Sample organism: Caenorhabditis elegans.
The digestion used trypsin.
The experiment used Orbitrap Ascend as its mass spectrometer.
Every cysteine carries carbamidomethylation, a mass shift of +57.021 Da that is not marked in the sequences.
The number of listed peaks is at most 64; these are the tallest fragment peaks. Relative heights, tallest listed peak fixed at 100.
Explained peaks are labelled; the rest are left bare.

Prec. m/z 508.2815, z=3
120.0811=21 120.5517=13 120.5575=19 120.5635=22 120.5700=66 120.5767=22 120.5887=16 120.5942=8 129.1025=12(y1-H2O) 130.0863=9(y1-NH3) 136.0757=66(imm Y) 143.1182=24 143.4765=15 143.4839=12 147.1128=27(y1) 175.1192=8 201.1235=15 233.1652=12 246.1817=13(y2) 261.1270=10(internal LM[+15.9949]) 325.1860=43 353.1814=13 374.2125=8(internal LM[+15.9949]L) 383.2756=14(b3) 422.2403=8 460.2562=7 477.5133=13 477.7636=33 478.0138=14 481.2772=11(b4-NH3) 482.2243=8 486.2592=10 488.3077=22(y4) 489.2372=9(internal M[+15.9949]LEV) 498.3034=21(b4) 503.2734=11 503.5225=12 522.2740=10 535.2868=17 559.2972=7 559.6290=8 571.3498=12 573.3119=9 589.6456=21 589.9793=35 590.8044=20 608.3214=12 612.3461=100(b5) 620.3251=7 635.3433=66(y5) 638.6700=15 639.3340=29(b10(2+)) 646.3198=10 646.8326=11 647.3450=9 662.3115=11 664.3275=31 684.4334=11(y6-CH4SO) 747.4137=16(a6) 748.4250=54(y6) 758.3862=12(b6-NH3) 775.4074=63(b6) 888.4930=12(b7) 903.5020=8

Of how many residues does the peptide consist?
The peptide has 12 residues.

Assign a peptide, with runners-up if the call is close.
RILDNYLM[+15.9949]LEVK, 99%